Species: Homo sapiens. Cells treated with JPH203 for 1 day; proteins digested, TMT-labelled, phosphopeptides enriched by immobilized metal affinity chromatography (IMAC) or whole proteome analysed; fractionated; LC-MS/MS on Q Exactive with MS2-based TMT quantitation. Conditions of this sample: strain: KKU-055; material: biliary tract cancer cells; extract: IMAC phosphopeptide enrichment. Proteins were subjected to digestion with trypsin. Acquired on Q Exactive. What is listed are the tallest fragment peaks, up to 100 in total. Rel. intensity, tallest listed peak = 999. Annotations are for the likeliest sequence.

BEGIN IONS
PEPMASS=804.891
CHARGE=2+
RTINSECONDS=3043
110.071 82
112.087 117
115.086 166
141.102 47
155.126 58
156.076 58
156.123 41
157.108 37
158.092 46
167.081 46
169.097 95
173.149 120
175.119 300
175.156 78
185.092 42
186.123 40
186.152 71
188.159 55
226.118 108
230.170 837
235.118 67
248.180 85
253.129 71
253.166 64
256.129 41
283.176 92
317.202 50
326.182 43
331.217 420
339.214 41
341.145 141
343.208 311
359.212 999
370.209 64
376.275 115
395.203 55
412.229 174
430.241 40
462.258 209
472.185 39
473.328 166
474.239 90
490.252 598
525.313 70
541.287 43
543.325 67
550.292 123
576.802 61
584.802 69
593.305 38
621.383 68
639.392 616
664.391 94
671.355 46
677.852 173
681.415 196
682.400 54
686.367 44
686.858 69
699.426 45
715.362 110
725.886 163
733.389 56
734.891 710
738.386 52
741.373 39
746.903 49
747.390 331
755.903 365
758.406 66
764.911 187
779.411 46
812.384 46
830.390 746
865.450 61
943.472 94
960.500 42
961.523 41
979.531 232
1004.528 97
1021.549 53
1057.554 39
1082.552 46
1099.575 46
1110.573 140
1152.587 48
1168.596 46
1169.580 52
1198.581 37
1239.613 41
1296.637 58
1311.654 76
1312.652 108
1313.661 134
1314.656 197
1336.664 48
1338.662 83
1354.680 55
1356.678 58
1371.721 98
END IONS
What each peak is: imm. R-17 (112.09), y1-18 (157.11), y1-17 (158.09), y1 (175.12), tag ion (230.17), y3-17 (326.18), a1 (331.22), internal-PQD (341.15), y3 (343.21), b1 (359.21), y4-98 (412.23), a2 (462.26), internal-MPQD (472.19), b2 (490.25), b7-18^2 (541.29), b7^2 (550.29), y10-98^2 (576.80), b8-98^2 (584.80), y6-98 (681.42), b4 (715.36), p-98^2 (755.90), b5-18 (812.38), b5 (830.39), b6 (943.47), y9-98 (1021.55), b7-17 (1082.55), b7 (1099.58), y10-98 (1152.59), b8-98 (1168.60)
What it could be: {"[+229.1629]-EMPQDLRS[+79.9663]PAR": "99%"}
Chemical formula: C61[13C]4H111N19[15N]O23PS | Calculated monoisotopic mass: 1607.7694 Da | Intensity explained: 48% | Bond coverage: 8 of 10 | Observed mass: 1607.767 Da | Order taken from the database: P3-Q4, P9-A10